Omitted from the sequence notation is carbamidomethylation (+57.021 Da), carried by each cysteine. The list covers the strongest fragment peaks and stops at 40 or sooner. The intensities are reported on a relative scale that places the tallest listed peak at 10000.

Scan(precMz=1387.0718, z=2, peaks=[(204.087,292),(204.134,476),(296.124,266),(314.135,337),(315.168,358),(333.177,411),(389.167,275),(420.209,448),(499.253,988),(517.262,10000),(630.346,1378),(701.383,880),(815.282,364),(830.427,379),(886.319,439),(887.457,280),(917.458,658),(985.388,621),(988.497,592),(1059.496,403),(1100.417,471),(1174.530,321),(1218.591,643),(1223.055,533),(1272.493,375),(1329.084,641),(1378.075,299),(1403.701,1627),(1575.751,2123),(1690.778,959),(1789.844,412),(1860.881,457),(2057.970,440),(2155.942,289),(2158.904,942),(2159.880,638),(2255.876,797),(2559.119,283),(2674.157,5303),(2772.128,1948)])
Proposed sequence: DDGQSDS[Phospho]QAVDGDGKTEASEALPSEGK, medium, 80% or DDGQS[Phospho]DSQAVDGDGKTEASEALPSEGK, very low, 15%
The fragments leave the site open.
Protein match: Chromogranin-A (Chga, P26339); Protein positions: 276-302; Precursor neutral mass: 2772.129 Da
Peak assignments (best match): 204.134 is y2, 296.124 is int PSE-H2O, 314.135 is int PSE, 315.168 is y3-H2O, 333.177 is y3, 389.167 is int TEAS, 420.209 is y4, 499.253 is y5-H2O, 517.262 is y5, 630.346 is y6, 701.383 is y7, 815.282 is b8-H3PO4, 830.427 is y8, 886.319 is b9-H3PO4, 917.458 is y9, 985.388 is b10-H3PO4, 988.497 is y10, 1100.417 is b11-H3PO4, 1218.591 is y12, 1223.055 is y25-H3PO4²⁺, 1378.075 is p-H2O²⁺, 1403.701 is y14, 1575.751 is y16, 1690.778 is y17, 1789.844 is y18, 1860.881 is y19, 2057.970 is y21-H3PO4, 2155.942 is y21, 2158.904 is b22-H3PO4

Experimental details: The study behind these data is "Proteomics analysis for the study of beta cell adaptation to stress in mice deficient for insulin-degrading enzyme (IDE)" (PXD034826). The biological source of the sample is Mus musculus. Sample details: strain: NOD; material: pancreatic islets. Digested with trypsin. Instrument = timsTOF. Fragments with a clear isotope pattern were recalculated as singly charged ions.